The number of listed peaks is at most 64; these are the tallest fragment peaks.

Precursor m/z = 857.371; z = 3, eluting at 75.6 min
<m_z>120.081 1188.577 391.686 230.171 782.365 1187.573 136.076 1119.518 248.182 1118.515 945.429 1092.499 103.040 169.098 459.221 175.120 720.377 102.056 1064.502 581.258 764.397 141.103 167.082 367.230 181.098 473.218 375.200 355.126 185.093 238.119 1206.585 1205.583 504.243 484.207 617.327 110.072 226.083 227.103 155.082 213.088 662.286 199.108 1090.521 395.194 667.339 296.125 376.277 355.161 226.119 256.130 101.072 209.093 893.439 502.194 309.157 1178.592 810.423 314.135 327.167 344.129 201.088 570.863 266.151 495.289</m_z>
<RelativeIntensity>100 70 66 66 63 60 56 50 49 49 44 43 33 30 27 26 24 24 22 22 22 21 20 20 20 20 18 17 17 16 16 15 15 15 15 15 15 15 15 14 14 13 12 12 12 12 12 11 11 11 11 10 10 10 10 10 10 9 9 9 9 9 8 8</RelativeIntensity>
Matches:
1) (+229.16)-HGAGDDY(+79.97)FIPS(+79.97)QEFLEAER: 0.99
Mods: a TMT 6/10/11-plex tag on the N-terminus, phosphorylation on Y7 and phosphorylation on S11; Bonds covered: 10 of 18; Protein: SPARC-like protein 1 (Sparcl1, P70663); Residues: 343-361; Order not shown by the fragments: G2-A3, G4-D5, Y7-Q12, A17-E18
Explained peaks:
175.120 → y(1)
375.200 → y(3)
504.243 → y(4)
617.327 → y(5)
764.397 → y(6)
893.439 → y(7)
367.230 → b(1)
495.289 → b(3)
667.339 → b(5)
782.365 → b(6)
391.686 → b(6)++
1090.521 → y(9)-H3PO4
1187.573 → y(10)-H3PO4
101.072 → immonium Q
102.056 → immonium E
110.072 → immonium H
120.081 → immonium F
136.076 → immonium Y
230.171 → cleaved tag
1188.577 → y(10)-H3PO4 iso1

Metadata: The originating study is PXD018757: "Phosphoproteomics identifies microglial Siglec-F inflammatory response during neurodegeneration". Sampled organism(s): Mus musculus. Urea lysis, trypsin digestion, TMT 6/10-plex labelling, pTyr IP plus IMAC, pSer/pThr motif IP, high-pH fractionation, Fe-NTA; nanoLC-MS/MS on Q Exactive Plus/HF-X Orbitrap, HCD. Recorded for this sample: method: TMT labelled, phosphopeptide enrichment, LC-MS/MS. Cleavage enzyme: trypsin. How were the ions fragmented? By HCD.